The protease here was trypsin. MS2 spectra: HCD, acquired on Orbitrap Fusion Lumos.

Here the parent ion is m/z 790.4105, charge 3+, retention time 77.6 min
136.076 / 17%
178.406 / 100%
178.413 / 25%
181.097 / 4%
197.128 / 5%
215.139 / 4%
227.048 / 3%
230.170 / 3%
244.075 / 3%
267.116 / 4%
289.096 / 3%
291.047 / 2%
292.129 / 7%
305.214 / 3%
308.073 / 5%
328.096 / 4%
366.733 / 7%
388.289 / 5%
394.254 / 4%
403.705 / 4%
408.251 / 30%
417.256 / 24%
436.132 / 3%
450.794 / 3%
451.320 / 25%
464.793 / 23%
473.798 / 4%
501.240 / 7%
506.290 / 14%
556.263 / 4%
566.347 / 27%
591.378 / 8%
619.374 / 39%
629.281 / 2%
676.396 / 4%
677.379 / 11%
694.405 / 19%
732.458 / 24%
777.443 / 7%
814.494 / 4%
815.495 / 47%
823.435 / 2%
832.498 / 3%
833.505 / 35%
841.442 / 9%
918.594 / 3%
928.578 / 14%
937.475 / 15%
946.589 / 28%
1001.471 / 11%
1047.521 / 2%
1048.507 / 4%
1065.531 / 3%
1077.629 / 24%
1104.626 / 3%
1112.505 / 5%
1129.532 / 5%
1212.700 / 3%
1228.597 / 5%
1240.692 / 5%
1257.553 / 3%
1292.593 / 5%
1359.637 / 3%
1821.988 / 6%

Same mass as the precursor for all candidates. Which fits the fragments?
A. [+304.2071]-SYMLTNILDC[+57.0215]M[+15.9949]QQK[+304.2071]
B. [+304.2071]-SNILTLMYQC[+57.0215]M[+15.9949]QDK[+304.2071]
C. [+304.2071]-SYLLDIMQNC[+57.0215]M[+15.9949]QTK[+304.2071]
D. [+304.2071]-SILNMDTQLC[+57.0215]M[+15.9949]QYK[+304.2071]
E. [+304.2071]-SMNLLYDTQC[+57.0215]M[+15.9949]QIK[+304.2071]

B, that is, [+304.2071]-SNILTLMYQC[+57.0215]M[+15.9949]QDK[+304.2071].

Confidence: confident
Explained peaks:
y1: 451.320
y2: 566.347
y3: 694.405
y4: 841.442
y5: 1001.471
y5++: 501.240
y6: 1129.532
y7: 1292.593
b2: 506.290
b3: 619.374
b4: 732.458
b5: 833.505
b6: 946.589
b7: 1077.629
b8: 1240.692
y3-H2O: 676.396
y3-NH3: 677.379
y4-CH4SO: 777.443
y4-H2O: 823.435
y5-CH4SO: 937.475
y6-CH4SO: 1065.531
y6-NH3: 1112.505
y6-H2O++: 556.263
y7-CH4SO: 1228.597
y8-CH4SO: 1359.637
b5-H2O: 815.495
b6-H2O: 928.578
a3: 591.378
a6: 918.594
a8: 1212.700
LT-H2O internal: 197.128
LT internal: 215.139
QC[+57.0215] internal: 289.096
YQ internal: 292.129
C[+57.0215]M[+15.9949] internal: 308.073
QC[+57.0215]M[+15.9949] internal: 436.132
immonium Y: 136.076
cleaved tag: 305.214